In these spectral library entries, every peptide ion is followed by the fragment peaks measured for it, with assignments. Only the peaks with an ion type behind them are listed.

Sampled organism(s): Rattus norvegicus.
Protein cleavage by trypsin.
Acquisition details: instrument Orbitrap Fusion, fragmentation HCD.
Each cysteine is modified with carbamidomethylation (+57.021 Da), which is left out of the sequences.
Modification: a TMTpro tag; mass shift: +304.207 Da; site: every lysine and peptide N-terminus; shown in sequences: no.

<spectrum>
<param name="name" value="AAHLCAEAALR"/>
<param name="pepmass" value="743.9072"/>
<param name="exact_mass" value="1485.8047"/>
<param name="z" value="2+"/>
<moz>376.252 175.119 430.277 305.215 584.348 447.289 429.235 348.257 529.276 556.353 790.387 564.793 903.469 697.431 158.093 1040.530 1112.567 1111.566 630.357 1057.540 464.753 271.177 359.240 432.155 251.150</moz>
<relInt>100.0 98.3 87.7 77.7 76.8 49.4 48.5 41.5 38.7 30.5 29.8 26.6 25.3 25.0 24.9 24.7 23.0 22.8 21.2 20.0 17.1 17.1 10.9 10.7 10.5</relInt>
<annotation>"b(1)" "y(1)" "y(4)" "whole tag" "b(3)" "b(2)" "b(5) 2+" "a(1)" "b(7) 2+" "a(3)" "y(7)" "b(8) 2+" "y(8)" "b(4)" "y(1)-NH3" "y(9)" "y(10) M+1" "y(10)" "y(6)" "b(7)" "b(6) 2+" "y(2)-NH3" "y(3)" "int. CAEA" "int. HL"</annotation>
</spectrum>
P(correct): 99%

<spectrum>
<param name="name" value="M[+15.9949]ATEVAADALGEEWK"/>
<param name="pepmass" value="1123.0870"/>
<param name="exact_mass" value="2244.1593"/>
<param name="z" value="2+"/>
<moz>451.320 689.380 637.400 305.214 952.506 766.442 788.449 1045.551 859.484 560.336 452.250 753.377 1136.624 459.289 852.444 1116.585 748.432 930.523 1065.589 1322.681 1109.548 1229.670 1251.654 159.092 1393.725 1544.773 624.334 923.481 895.486</moz>
<relInt>100.0 81.6 67.6 53.0 47.0 38.3 37.2 34.8 28.9 27.5 26.6 26.4 25.2 24.5 21.5 15.5 14.0 13.7 13.4 12.2 11.7 9.8 9.8 9.5 9.5 9.5 8.3 7.9 7.5</relInt>
<annotation>"y(1)" "b(4)-CH4SO" "y(2)" "whole tag" "y(5)" "y(3)" "b(5)-CH4SO" "b(8)-CH4SO" "b(6)-CH4SO" "b(3)-CH4SO" "b(1)" "b(4)" "y(7)" "b(2)-CH4SO" "b(5)" "b(9)-CH4SO" "y(3)-H2O" "b(7)-CH4SO" "y(6)" "y(9)" "b(8)" "b(10)-CH4SO" "y(8)" "immonium W" "y(10)" "b(13)-CH4SO" "b(3)" "b(6)" "y(4)"</annotation>
</spectrum>
P(correct): 99%